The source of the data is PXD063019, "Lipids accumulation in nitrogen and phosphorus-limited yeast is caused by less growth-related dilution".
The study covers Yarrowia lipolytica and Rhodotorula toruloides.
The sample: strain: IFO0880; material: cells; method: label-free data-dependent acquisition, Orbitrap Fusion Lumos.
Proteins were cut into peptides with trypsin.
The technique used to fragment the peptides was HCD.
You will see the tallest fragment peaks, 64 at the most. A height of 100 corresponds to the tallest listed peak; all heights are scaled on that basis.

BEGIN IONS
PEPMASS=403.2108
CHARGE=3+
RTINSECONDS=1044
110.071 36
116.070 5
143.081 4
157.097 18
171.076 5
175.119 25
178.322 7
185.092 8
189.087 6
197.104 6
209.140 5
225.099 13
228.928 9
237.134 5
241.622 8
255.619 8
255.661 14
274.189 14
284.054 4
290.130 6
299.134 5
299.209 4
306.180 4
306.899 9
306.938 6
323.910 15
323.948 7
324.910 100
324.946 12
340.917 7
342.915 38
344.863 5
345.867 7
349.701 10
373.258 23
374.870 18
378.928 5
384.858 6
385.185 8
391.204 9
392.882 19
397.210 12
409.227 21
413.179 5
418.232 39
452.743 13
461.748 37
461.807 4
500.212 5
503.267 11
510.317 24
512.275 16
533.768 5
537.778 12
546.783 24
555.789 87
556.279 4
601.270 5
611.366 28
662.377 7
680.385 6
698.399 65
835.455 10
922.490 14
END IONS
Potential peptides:
1. PSTSHSTHVVR 0.99
Mods: none | Calculated monoisotopic mass: 1206.6105 Da | Error: +0.0 ppm | Explained intensity: 64% | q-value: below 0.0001 | From protein: Proteophosphoglycan ppg4 (FGENESH: predicted gene_14.54, A0A0K3CNS1) | Cleavage: one end was not made by the enzyme
Fragment annotation: 110.071 is immonium H, 157.097 is a2, 171.076 is internal ST-H2O, 175.119 is y1, 185.092 is b2, 189.087 is internal ST, 197.104 is internal SH-CO, 209.140 is internal HV-CO, 225.099 is internal SH, 237.134 is internal HV, 255.619 is b5 2+, 255.661 is y4 2+, 274.189 is y2, 290.130 is b6-H2O 2+, 299.134 is b6 2+, 306.180 is y5 2+, 349.701 is y6 2+, 373.258 is y3, 397.210 is precursor-H2O 3+, 409.227 is y7-H2O 2+, 413.179 is internal STSH, 418.232 is y7 2+, 452.743 is y8-H2O 2+, 461.748 is y8 2+, 503.267 is y9-H2O 2+, 510.317 is y4, 512.275 is y9 2+, 546.783 is y10-H2O 2+, 555.789 is y10 2+, 611.366 is y5, 680.385 is y6-H2O, 698.399 is y6, 835.455 is y7, 922.490 is y8